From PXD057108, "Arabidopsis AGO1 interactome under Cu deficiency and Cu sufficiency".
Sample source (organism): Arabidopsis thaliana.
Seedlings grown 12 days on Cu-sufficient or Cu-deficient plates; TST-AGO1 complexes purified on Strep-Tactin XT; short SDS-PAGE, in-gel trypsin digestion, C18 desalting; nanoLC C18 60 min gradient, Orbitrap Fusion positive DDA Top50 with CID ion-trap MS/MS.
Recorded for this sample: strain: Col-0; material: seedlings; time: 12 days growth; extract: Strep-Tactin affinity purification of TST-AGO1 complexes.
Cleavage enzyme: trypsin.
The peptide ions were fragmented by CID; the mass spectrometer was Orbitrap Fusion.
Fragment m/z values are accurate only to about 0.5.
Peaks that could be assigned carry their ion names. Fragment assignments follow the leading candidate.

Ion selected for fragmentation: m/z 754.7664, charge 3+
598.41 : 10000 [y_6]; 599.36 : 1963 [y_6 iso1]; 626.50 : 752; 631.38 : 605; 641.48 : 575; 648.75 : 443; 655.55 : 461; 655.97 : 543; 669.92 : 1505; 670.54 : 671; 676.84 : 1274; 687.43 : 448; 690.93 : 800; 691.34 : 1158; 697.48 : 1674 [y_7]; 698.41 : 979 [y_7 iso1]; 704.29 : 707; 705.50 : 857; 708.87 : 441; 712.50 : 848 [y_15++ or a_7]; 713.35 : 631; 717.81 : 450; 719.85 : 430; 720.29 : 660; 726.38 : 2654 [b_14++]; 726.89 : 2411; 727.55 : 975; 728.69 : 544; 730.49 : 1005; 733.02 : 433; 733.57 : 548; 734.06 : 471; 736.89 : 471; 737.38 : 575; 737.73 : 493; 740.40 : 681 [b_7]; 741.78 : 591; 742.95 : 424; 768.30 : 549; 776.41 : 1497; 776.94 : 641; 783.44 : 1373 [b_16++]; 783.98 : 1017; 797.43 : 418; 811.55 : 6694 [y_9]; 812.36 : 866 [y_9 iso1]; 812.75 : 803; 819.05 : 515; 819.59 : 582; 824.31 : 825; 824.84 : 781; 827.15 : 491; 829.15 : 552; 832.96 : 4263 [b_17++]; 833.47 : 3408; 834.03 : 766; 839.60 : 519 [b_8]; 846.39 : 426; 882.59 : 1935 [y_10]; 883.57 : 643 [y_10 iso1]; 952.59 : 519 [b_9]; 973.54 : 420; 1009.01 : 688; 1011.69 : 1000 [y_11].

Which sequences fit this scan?
AEKLINAVIAEVEAGGVPALAAR 99%

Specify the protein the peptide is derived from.
(thale cress) hypothetical protein (AT9943_LOCUS2835, A0A7G2DXR5), residues 287 to 309 (other genes whose proteins hold it: 5).

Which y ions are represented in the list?
y6, y7, y9, y10 and y11.

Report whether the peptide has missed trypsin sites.
The sequence shows 1: after K3.

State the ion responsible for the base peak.
The peak at m/z 598.41 belongs to y_6, i.e. the last 6 residues (PALAAR), charge 1+.